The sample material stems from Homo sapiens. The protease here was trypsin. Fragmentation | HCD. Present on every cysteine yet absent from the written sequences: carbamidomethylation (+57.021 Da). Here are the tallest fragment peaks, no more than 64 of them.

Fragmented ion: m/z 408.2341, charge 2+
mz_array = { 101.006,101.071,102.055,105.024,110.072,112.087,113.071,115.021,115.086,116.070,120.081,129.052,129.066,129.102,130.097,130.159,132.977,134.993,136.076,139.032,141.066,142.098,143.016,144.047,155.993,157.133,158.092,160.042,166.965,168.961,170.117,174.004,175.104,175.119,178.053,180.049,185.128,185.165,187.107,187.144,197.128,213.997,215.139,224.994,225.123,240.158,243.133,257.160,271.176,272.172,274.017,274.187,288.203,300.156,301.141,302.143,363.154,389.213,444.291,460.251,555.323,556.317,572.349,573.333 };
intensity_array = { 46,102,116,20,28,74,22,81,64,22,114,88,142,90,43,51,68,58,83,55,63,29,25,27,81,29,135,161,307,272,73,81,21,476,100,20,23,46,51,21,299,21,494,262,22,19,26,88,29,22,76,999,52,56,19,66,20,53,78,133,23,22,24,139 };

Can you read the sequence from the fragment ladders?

The uncharged mass of the precursor at m/z 408.2341 (2+) is 814.454 Da.

y ions, from the C-terminus, starting at water plus a proton (19.018):
y1 175.119: +156.101 = R
y2 274.187: +99.068 = V
y3 389.213: +115.026 = D
y4 460.251: +71.038 = A
y5 573.333: +113.082 = L/I
How far from the last y ion to MH+? 242.13 = a mass that would fit E + L/I, or K + N

These singly charged ions give only part of the sequence: [242.13 Da]LADVR. I and L are not distinguished.

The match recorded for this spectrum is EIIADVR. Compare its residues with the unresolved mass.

EI weighs 242.127, for the gap of 242.13.
Peptide mass: 814.455 Da (calculated).

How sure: 0.98
Fragment annotation: 102.055 = a1; 112.087 = Imm-R-NH3; 157.133 = IA-CO internal; 158.092 = y1-NH3; 175.119 = y1; 185.128 = IA internal; 215.139 = a2; 225.123 = b2-H2O; 243.133 = b2; 257.160 = y2-NH3; 274.187 = y2; 300.156 = IAD internal; 389.213 = y3; 460.251 = y4; 555.323 = y5-H2O; 573.333 = y5